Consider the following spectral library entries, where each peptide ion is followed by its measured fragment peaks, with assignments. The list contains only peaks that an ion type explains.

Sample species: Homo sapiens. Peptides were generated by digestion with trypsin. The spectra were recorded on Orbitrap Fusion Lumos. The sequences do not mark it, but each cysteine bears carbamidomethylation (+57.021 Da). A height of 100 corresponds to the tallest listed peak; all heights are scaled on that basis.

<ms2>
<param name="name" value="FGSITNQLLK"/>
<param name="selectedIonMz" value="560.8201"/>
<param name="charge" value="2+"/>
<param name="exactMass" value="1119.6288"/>
<ions>
<Peak mz="120.081" relInt="100" label="F immonium"/>
<Peak mz="129.102" relInt="13" label="y1-H2O"/>
<Peak mz="130.086" relInt="5" label="y1-NH3"/>
<Peak mz="147.113" relInt="6" label="y1"/>
<Peak mz="177.102" relInt="20" label="a2"/>
<Peak mz="205.097" relInt="76" label="b2"/>
<Peak mz="240.134" relInt="6" label="GSI-H2O internal"/>
<Peak mz="258.145" relInt="7" label="GSI internal"/>
<Peak mz="260.197" relInt="12" label="y2"/>
<Peak mz="274.119" relInt="9" label="b3-H2O"/>
<Peak mz="387.205" relInt="9" label="b4-H2O"/>
<Peak mz="405.213" relInt="7" label="b4"/>
<Peak mz="615.383" relInt="53" label="y5"/>
<Peak mz="716.431" relInt="95" label="y6"/>
<Peak mz="916.545" relInt="25" label="y8"/>
<Peak mz="973.566" relInt="74" label="y9"/>
</ions>
</ms2>
P(correct): 0.99

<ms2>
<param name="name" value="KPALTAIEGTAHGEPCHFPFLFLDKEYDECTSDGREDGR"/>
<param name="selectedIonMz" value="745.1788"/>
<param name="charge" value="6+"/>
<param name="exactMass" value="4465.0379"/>
<ions>
<Peak mz="169.096" relInt="19" label="PA internal"/>
<Peak mz="217.133" relInt="40" label="FP-CO internal"/>
<Peak mz="226.154" relInt="15" label="b2"/>
<Peak mz="232.140" relInt="79" label="y2"/>
<Peak mz="233.165" relInt="16" label="FL-CO internal"/>
<Peak mz="245.128" relInt="50" label="FP internal"/>
<Peak mz="261.159" relInt="11" label="FL internal"/>
<Peak mz="282.181" relInt="11" label="PAL internal"/>
<Peak mz="345.170" relInt="70" label="y6(2+)"/>
<Peak mz="358.212" relInt="30" label="PFL internal"/>
<Peak mz="505.279" relInt="14" label="FPFL internal"/>
<Peak mz="576.739" relInt="14" label="y10(2+)"/>
<Peak mz="582.364" relInt="15" label="b6"/>
<Peak mz="590.957" relInt="22" label="b17(3+)"/>
<Peak mz="606.251" relInt="12" label="y15(3+)"/>
<Peak mz="639.980" relInt="20" label="b18(3+)"/>
<Peak mz="641.260" relInt="33" label="y11(2+)"/>
<Peak mz="688.863" relInt="19" label="b14(2+)"/>
<Peak mz="695.448" relInt="13" label="b7"/>
<Peak mz="698.773" relInt="21" label="y12(2+)"/>
<Peak mz="731.311" relInt="21" label="y18(3+)"/>
<Peak mz="733.392" relInt="11" label="PFLFLD internal"/>
<Peak mz="769.007" relInt="29" label="y19(3+)"/>
<Peak mz="780.305" relInt="53" label="y13(2+)"/>
<Peak mz="808.391" relInt="16" label="b16-H2O(2+)"/>
<Peak mz="817.405" relInt="69" label="b16(2+)"/>
<Peak mz="844.825" relInt="39" label="y14(2+)"/>
<Peak mz="850.380" relInt="100" label="y21(3+)"/>
<Peak mz="885.933" relInt="32" label="b17(2+)"/>
<Peak mz="899.407" relInt="13" label="y22(3+)"/>
<Peak mz="908.877" relInt="29" label="y15(2+)"/>
<Peak mz="959.468" relInt="21" label="b18(2+)"/>
<Peak mz="966.392" relInt="32" label="y16(2+)"/>
<Peak mz="1022.930" relInt="41" label="y17(2+)"/>
<Peak mz="1053.594" relInt="12" label="b11"/>
<Peak mz="1096.464" relInt="41" label="y18(2+)"/>
<Peak mz="1153.005" relInt="25" label="y19(2+)"/>
<Peak mz="1275.067" relInt="29" label="y21(2+)"/>
<Peak mz="1376.715" relInt="12" label="b14"/>
</ions>
</ms2>
P(correct): 0.99